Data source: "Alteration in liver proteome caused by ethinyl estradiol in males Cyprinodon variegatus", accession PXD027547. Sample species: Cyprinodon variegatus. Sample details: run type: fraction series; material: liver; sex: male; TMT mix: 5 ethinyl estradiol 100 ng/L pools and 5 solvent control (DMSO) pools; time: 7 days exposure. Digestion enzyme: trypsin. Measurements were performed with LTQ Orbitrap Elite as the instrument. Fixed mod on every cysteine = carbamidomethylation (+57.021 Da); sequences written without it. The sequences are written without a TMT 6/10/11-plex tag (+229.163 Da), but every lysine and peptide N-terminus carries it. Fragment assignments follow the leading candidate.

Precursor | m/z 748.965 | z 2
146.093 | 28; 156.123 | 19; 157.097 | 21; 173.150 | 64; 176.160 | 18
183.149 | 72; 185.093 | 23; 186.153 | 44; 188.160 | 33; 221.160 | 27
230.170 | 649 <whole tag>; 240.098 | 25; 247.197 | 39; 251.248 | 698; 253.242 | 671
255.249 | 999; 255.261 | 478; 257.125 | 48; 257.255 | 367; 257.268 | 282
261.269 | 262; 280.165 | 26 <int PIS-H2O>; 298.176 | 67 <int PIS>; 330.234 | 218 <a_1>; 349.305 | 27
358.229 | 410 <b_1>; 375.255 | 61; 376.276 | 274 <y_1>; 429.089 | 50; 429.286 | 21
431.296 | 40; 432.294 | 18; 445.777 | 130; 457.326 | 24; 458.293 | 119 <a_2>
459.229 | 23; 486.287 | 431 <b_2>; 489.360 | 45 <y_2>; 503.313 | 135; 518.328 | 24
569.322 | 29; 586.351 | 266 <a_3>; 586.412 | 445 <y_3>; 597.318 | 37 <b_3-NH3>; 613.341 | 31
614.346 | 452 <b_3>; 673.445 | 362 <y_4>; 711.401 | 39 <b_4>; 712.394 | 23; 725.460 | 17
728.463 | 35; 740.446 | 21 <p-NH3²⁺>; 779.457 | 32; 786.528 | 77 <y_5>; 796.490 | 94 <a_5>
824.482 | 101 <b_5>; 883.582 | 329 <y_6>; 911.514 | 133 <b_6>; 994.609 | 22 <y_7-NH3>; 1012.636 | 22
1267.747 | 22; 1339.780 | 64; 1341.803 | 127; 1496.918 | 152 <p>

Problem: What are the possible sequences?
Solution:
- QQQPISPLK: very strong, 99%